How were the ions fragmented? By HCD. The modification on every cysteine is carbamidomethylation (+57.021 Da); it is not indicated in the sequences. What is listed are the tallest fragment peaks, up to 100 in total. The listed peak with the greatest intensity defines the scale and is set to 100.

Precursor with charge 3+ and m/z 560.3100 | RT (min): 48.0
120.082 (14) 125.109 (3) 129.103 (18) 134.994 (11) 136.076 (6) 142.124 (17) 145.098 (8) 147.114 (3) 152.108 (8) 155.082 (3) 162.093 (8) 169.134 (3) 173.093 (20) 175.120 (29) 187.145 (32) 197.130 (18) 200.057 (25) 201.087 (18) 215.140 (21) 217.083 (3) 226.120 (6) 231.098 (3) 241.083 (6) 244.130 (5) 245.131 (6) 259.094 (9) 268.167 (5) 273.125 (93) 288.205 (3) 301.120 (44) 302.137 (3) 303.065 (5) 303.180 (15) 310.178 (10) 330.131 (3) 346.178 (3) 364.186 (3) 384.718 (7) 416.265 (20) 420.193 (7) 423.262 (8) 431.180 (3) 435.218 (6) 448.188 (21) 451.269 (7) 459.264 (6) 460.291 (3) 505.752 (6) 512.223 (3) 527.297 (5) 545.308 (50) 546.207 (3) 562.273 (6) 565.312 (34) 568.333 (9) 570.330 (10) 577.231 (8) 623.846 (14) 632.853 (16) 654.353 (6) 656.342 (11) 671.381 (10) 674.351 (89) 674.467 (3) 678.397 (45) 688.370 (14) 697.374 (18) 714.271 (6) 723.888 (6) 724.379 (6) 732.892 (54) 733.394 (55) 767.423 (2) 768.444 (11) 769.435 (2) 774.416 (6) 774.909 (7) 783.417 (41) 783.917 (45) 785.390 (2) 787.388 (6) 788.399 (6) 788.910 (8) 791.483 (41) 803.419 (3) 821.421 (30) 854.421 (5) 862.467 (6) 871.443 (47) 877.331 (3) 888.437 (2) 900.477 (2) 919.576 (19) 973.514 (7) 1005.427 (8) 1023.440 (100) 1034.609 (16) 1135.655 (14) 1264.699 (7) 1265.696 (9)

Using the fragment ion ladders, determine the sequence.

The precursor's neutral mass is 1677.908 Da, given m/z 560.3100 and charge 3+.

y series from the C-terminal end, starting value H2O + H+ (19.018):
y1 175.120: +156.102 = R
y2 288.205: +113.085 = L/I
y3 451.269: +163.064 = Y
y4 565.312: +114.043 = N
y5 678.397: +113.085 = L/I
y6 791.483: +113.086 = L/I
y7 919.576: +128.093 = K
y8 1034.609: +115.033 = D
y9 1135.655: +101.046 = T
y10 1264.699: +129.044 = E
Between the last y ion and the whole peptide (MH+): 414.22 = residues left unassigned

b ladder from the N-terminus, baseline proton = 1.007:
b2 215.140: +214.133 = perhaps L/I + T (order unknown)
b(n) 888.437: +673.297 = residues left unassigned

Joining the ladders at b 215.140 and y 1264.699: 200.08 = perhaps A + E (order unknown)

These singly charged ions give only part of the sequence: <gap 214.133><gap 200.08>ETDKLLNYLR. L is written for L/I.

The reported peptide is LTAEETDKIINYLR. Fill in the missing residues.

LT weighs 214.132, for the gap of 214.133.
AE weighs 200.080, for the gap of 200.08.
Its calculated mass is 1677.894 Da, and the precursor gives 1677.908.

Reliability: 99%
Explained peaks: imm Y (136.076), y1 (175.120), a2 (187.145), b2-H2O (197.130), b2 (215.140), b3-H2O (268.167), y2 (288.205), internal TAE (302.137), internal AEE (330.131), internal TAEE (431.180), y3 (451.269), y7++ (460.291), y4 (565.312), y9++ (568.333), y10-H2O++ (623.846), y10++ (632.853), y5 (678.397), y11-H2O++ (688.370), y11++ (697.374), y12-H2O++ (723.888), y12-NH3++ (724.379), y12++ (732.892), y12++ M+1 (733.394), y13-H2O++ (774.416), y13-NH3++ (774.909), y13++ (783.417), y13++ M+1 (783.917), y6 (791.483), b8 (888.437), y7 (919.576), y8 (1034.609), y9 (1135.655), y10 (1264.699), y10 M+1 (1265.696)